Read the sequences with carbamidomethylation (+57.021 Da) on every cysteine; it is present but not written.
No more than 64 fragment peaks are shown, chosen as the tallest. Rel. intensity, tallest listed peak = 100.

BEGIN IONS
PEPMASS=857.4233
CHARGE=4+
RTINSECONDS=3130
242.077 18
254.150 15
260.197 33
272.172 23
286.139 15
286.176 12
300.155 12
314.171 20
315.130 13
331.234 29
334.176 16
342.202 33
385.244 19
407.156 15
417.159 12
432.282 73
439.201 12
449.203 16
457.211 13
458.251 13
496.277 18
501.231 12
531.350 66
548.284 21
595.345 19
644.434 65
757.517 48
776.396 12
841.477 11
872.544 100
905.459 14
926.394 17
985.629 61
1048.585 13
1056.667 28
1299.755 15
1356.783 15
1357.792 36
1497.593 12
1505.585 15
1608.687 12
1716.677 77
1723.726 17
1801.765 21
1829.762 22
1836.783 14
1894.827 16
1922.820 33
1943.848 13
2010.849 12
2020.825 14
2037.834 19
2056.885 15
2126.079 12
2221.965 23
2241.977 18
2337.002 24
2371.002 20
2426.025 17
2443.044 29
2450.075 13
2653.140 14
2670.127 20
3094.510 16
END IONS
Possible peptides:
1. YGIDATNVGDEGGFAPNILNANEALDLLVTAIK, carrying a calcium ion in place of two protons (+37.947 Da) at an undetermined site [90%]
Protein: Enolase (ENO, Q8IJN7)
Position in protein: 208-240
Observed mass: 3425.664 Da
Assignments:
260.20	y2
331.23	y3
432.28	y4
531.35	y5
644.43	y6
757.52	y7
872.54	y8
985.63	y9
1056.67	y10
1299.76	y12
334.18	b3
449.20	b4
1505.59	b15
1716.68	b17
1829.76	b18
2056.89	b20
2241.98	b22
2371.00	b23
2653.14	b26-NH3
1801.77	a18
286.14	int. GID
286.18	int. TAI
300.16	int. IDA
314.17	int. EAL
315.13	int. ANE
342.20	int. LDL
385.24	int. LVTA

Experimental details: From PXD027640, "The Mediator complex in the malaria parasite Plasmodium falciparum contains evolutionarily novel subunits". Species of origin: Plasmodium falciparum 3D7. Sample conditions: strain: 3D7; genotype: PfMed31 HA-tagged; treatment: bait: PfMed31-HA. The digest was prepared with trypsin. Spectrometer: Q Exactive.